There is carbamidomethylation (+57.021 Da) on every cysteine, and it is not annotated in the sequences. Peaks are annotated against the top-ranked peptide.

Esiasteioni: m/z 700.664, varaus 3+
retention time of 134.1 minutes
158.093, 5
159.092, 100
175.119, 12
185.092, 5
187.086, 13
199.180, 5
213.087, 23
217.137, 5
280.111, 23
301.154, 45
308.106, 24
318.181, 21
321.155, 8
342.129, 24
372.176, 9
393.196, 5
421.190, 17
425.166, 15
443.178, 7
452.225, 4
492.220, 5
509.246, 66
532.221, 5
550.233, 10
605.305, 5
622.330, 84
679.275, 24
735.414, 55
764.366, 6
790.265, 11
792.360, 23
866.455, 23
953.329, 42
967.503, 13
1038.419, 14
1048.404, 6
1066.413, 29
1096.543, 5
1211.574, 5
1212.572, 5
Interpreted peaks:
m/z 158.09: y(1)-NH3
m/z 175.12: y(1)
m/z 185.09: int PD-CO
m/z 213.09: int PD
m/z 280.11: a(2)
m/z 308.11: b(2)
m/z 321.16: y(2)-NH3
m/z 342.13: int PDE
m/z 372.18: int IEE
m/z 393.20: a(3)
m/z 421.19: b(3)
m/z 443.18: int PDET
m/z 452.23: y(3)
m/z 492.22: y(4)-NH3
m/z 509.25: y(4)
m/z 532.22: b(4)-H2O
m/z 550.23: b(4)
m/z 605.31: y(5)-NH3
m/z 622.33: y(5)
m/z 679.28: b(5)
m/z 735.41: y(6)
m/z 764.37: a(6)
m/z 792.36: b(6)
m/z 866.46: y(7)
m/z 967.50: y(8)
m/z 1096.54: y(9)
m/z 1211.57: y(10)
m/z 1212.57: y(10) M+1
Assignment: CFIEEIPDETMIIGNYR (confidence 0.99)
Modifications: only the fixed ones
Chemical formula: C92H142N22O30S2
Cleavages seen: 14 of 16
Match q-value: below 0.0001
Measured neutral mass: 2098.970 Da

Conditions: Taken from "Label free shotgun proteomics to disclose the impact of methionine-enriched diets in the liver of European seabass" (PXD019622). Sample origin: Dicentrarchus labrax. Sample conditions: material: liver; time: 85 days of feeding. The digesting enzyme was trypsin. The instrument was Q Exactive.